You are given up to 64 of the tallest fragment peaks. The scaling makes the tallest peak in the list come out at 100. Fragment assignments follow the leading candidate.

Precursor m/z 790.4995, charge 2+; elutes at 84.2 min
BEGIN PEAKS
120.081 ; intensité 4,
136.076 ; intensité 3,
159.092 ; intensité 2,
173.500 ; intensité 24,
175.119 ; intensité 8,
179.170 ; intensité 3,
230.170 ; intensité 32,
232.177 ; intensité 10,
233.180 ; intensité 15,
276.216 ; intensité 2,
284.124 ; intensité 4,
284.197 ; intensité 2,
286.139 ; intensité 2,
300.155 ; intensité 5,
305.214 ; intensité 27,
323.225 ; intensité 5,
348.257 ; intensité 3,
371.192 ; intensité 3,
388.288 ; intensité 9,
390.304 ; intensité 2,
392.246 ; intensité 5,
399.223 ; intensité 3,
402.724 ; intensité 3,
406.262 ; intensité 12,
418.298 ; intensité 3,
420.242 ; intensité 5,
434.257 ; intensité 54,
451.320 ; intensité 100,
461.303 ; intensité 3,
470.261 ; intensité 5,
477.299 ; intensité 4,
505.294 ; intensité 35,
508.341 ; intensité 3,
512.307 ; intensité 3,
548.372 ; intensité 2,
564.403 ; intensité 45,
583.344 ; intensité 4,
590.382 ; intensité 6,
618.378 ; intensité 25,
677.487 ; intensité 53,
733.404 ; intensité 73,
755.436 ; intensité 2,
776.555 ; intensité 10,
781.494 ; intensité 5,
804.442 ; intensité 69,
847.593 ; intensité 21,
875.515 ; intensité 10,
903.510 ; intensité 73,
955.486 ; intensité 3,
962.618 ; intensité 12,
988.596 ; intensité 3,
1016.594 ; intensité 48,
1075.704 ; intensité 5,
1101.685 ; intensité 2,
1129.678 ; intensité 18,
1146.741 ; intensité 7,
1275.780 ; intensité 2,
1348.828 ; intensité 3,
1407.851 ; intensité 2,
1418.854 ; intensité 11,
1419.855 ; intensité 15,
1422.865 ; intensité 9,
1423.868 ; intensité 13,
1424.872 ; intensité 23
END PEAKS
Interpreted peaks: y1 at 451.320, b6 at 903.510, b4 at 733.404, b5 at 804.442, b1 at 434.257, y3 at 677.487, b7 at 1016.594, y2 at 564.403, b2 at 505.294, whole tag at 305.214, b3 at 618.378, y5 at 847.593, b8 at 1129.678, a1 at 406.262, y6 at 962.618, y4 at 776.555, a6 at 875.515, y8 at 1146.741, a3 at 590.382, precursor-18(2+) at 781.494, y7 at 1075.704, int. ALD at 300.155, a2 at 477.299, int. ALDA at 371.192, int. LDAV at 399.223, a7 at 988.596, int. AVL at 284.197, int. DAV at 286.139, a8 at 1101.685
Sequence: (tmtpro)-EALDAVLIK(tmtpro) (firm, 99%)
Matched intensity: 75%; Organism: Rattus norvegicus; Neutral mass: 1578.984 Da; Order not fixed by the main ion series: none

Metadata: Organism(s): Rattus norvegicus. Sample details: material: whole brain. Digestion: trypsin. Spectra from Orbitrap Fusion, fragmentation method HCD.